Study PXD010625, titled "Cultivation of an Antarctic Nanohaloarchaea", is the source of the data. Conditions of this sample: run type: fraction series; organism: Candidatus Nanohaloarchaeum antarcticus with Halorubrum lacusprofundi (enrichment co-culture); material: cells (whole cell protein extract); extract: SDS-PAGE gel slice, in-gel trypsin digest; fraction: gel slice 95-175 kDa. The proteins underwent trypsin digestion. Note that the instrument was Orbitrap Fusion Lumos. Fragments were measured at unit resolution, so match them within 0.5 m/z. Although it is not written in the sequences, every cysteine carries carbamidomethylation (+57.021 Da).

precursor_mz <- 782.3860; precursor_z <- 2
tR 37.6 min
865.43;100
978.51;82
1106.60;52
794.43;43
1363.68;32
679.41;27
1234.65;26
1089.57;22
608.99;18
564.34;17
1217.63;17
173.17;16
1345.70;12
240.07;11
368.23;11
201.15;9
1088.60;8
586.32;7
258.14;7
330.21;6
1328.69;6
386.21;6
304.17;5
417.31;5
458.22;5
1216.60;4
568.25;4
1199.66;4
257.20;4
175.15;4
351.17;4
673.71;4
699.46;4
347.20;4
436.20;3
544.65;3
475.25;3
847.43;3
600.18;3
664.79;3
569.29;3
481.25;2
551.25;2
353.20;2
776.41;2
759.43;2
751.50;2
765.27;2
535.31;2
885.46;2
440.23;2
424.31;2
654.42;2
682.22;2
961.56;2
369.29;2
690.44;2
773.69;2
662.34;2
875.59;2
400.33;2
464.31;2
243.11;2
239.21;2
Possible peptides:
1. SIEQQLADDFIER: 0.99
Modified residues: none; Elemental formula: C67H106N18O25; Matched intensity: 82%; Precursor neutral mass: 1562.757 Da
Fragment assignments:
* 173.17 = a2
* 175.15 = y1
* 201.15 = b2
* 304.17 = y2
* 330.21 = b3
* 417.31 = y3
* 440.23 = b4-18
* 458.22 = b4
* 564.34 = y4
* 568.25 = b5-18
* 586.32 = b5
* 608.99 = y10-18^2+
* 662.34 = y5-17
* 679.41 = y5
* 699.46 = b6
* 776.41 = y6-18
* 794.43 = y6
* 847.43 = y7-18
* 865.43 = y7
* 885.46 = b8
* 978.51 = y8
* 1088.60 = y9-18
* 1089.57 = y9-17
* 1106.60 = y9
* 1216.60 = y10-18
* 1217.63 = y10-17
* 1234.65 = y10
* 1345.70 = y11-18
* 1363.68 = y11